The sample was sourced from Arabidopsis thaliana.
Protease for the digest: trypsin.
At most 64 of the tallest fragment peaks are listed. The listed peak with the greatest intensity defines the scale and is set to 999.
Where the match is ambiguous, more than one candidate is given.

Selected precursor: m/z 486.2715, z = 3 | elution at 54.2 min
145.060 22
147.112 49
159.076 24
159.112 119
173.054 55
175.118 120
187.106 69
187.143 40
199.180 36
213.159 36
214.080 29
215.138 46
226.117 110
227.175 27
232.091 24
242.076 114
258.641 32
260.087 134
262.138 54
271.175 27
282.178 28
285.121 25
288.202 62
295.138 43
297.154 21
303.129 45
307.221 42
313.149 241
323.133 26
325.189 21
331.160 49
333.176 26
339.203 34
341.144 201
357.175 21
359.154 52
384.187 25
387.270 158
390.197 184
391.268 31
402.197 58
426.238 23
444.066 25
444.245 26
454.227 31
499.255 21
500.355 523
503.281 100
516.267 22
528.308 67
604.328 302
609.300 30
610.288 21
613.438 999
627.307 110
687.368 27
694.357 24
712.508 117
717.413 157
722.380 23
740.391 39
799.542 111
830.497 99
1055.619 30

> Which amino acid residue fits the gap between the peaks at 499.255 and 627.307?
gap=128.052; residue=glutamine (Q); residue mass=128.059

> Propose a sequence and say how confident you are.
1. VSGSAPQLITIGADK, probability 0.99

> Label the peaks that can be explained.
y1	147.112
a2	159.112
b2	187.106
int. SGS-18	214.080
b3-18	226.117
int. SGS	232.091
y2	262.138
int. APQ	297.154
int. SGSA	303.129
b4-18	313.149
b4	331.160
y3	333.176
int. PQL	339.203
int. IGAD	357.175
b5-18	384.187
y4	390.197
b5	402.197
b6	499.255
y5	503.281
y10^2	528.308
y6	604.328
b7-18	609.300
b7	627.307
y7	717.413
b8-18	722.380
b8	740.391
y8	830.497

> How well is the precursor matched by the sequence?
The calculated m/z is 486.2717, so the error is -0.4 ppm.

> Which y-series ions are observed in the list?
y1, y2, y3, y4, y5, y6, y7, y8 and y10.

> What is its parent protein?
Transducin/WD40 repeat-like superfamily protein (TWD40-2, F4KIH8), residues 274 to 288 (shared; other genes: 5).

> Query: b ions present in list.
b2, b4, b5, b6, b7 and b8.